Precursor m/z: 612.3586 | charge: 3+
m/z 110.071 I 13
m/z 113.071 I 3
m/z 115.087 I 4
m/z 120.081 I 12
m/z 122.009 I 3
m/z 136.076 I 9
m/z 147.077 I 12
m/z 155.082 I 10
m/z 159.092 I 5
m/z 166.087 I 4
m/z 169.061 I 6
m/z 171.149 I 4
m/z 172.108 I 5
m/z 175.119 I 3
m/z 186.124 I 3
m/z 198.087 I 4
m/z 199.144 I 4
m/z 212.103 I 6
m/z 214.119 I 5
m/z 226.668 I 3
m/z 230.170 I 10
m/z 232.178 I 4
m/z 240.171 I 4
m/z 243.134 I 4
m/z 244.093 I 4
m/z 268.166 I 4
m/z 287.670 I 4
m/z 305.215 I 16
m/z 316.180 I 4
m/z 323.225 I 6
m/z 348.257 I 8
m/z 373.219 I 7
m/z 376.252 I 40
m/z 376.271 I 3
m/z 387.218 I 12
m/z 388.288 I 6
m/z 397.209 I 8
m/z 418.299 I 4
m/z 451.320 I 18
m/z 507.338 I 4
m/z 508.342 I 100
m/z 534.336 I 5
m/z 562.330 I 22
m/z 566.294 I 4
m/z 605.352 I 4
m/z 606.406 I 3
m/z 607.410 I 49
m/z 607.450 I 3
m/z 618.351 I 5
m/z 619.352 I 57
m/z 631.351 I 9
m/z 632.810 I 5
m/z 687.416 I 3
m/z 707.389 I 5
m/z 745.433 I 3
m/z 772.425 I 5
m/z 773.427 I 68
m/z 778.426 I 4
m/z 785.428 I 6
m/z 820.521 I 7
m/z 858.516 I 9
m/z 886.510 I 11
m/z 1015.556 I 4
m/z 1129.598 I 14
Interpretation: (tmtpro)-AWGPGLEGGVVGK(tmtpro) [0.99]
Modified residues: a TMTpro tag on the N-terminus and a TMTpro tag on K13 | Molecular formula: C72[13C]14H137N17[15N]4O22 | Precursor mass error: -3.2 ppm | Share of listed intensity explained: 70% | Protein: Filamin-A (FLNA, P21333) | Stretches of unproven order: P4-G5
Peak annotations:
451.32  y1
508.34  y2
607.41  y3
820.52  y6
376.25  b1
562.33  b2
619.35  b3
773.43  b5
886.51  b6
1015.56  b7
1129.60  b9
348.26  a1
534.34  a2
745.43  a5
858.52  a6
155.08  GP internal
171.15  VV-28 internal
199.14  VV internal
212.10  GPG internal
214.12  GGV internal
243.13  LE internal
244.09  EGG internal
268.17  PGL internal
397.21  PGLE internal
159.09  immonium W
305.22  tag ion

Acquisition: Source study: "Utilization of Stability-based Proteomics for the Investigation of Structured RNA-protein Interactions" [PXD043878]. Derived from Homo sapiens. Experimental condition: strain: LNCaP; material: nuclear lysate. Cleavage enzyme: trypsin. MS/MS on Orbitrap Exploris 480, fragmentation by HCD.